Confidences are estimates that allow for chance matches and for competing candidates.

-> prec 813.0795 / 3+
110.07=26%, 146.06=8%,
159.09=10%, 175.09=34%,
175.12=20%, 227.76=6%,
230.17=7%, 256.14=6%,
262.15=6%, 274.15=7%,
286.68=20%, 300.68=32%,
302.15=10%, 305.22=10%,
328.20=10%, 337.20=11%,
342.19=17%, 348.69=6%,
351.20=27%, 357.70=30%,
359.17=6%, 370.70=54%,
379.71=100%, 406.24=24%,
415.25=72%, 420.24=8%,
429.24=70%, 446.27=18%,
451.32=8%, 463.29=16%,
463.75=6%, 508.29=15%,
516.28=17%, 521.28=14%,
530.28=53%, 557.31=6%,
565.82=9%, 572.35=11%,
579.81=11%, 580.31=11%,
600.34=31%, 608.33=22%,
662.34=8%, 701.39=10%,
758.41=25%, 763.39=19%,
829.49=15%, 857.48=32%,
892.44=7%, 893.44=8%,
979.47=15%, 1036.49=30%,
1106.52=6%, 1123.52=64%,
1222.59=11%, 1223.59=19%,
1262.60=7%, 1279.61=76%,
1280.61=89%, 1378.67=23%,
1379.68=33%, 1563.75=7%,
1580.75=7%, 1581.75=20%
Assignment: [TMTpro]-GTHTGVW[Oxidation]VGVSGSETSEALSR
Probability correct: 90%
Chemical formula: C97[13C]7H166N28[15N]2O37; Monoisotopic mass: 2436.2206 Da
What each peak is: imm. H at 110.07, imm. W at 159.09, y1 at 175.12, y2 at 262.15, int(VW[Oxidation]-CO) at 274.15, b3(2+) at 300.68, int(VW[Oxidation]) at 302.15, intact tag at 305.22, b4-H2O(2+) at 342.19, b4(2+) at 351.20, int(GVW[Oxidation]) at 359.17, b5-H2O(2+) at 370.70, b5(2+) at 379.71, b6-H2O(2+) at 420.24, b6(2+) at 429.24, y4 at 446.27, b2 at 463.29, b7-H2O(2+) at 521.28, b7(2+) at 530.28, a3 at 572.35, b8(2+) at 579.81, b8(2+) iso1 at 580.31, b3 at 600.34, b9(2+) at 608.33, y6 at 662.34, b4 at 701.39, b5 at 758.41, y7 at 763.39, a6 at 829.49, b6 at 857.48, y8 at 892.44, y9 at 979.47, y10 at 1036.49, y11 at 1123.52, y12 at 1222.59, y13 at 1279.61, y13 iso1 at 1280.61, y14 at 1378.67, y14 iso1 at 1379.68, y15 at 1580.75

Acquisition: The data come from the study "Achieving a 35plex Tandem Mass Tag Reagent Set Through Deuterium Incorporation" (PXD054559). Derived from Homo sapiens. The study extends TMTpro isobaric tagging to a 35-plex set by adding deuterium-containing reporter variants, normalising non-deuterated and deuterated channels as separate sub-plexes joined by a bridge channel. The approach was applied to compare protein expression between human cell lines and to a cysteine chemoproteomics experiment for compounds binding Pin1 cysteine-113. Recorded for this sample: material: cells. The protease here was trypsin. The experiment used HCD for fragmentation.